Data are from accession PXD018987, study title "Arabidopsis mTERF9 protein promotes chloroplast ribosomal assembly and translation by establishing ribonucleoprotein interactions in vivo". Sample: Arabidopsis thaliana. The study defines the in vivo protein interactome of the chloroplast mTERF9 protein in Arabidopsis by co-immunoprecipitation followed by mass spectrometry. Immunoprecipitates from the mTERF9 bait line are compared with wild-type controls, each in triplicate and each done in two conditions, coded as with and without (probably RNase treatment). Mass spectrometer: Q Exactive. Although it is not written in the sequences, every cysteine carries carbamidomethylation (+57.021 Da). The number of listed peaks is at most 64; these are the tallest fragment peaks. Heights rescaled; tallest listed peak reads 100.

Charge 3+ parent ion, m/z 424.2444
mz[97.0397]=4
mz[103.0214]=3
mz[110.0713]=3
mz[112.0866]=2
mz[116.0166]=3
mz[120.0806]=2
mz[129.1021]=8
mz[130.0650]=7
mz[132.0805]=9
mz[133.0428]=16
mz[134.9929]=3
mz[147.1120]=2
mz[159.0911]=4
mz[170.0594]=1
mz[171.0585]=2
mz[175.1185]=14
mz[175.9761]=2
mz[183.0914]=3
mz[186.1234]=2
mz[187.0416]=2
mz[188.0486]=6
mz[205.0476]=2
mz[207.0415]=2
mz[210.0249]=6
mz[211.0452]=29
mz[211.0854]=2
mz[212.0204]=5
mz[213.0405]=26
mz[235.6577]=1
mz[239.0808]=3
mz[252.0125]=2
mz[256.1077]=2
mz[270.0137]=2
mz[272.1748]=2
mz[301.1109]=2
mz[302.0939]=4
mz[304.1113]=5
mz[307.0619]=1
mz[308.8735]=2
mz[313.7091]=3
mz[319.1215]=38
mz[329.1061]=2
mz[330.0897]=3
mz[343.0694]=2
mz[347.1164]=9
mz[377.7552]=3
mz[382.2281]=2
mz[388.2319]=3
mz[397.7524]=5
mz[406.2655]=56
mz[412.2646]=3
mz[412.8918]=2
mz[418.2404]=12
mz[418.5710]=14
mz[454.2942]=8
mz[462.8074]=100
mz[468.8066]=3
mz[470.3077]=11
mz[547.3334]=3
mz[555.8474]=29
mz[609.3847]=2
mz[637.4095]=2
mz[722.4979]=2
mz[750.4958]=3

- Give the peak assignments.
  {"imm R-NH3": 112.0866, "a1": 133.0428, "imm W": 159.0911, "y1": 175.1185, "int. GK": 186.1234, "y4^2+": 235.6577, "y8^3+": 308.8735, "y5^2+": 313.7091, "a2": 319.1215, "b2-H2O": 329.1061, "b2": 347.1164, "y6^2+": 377.7552, "y7-NH3^2+": 397.7524, "y7^2+": 406.2655, "p-H2O^3+": 418.2404, "p-NH3^3+": 418.5710, "y8-NH3^2+": 454.2942, "y8^2+": 462.8074, "y4": 470.3077, "y9-NH3^2+": 547.3334, "y9^2+": 555.8474, "y5-NH3": 609.3847}

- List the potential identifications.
  1. CWLGKRPVVR (99%)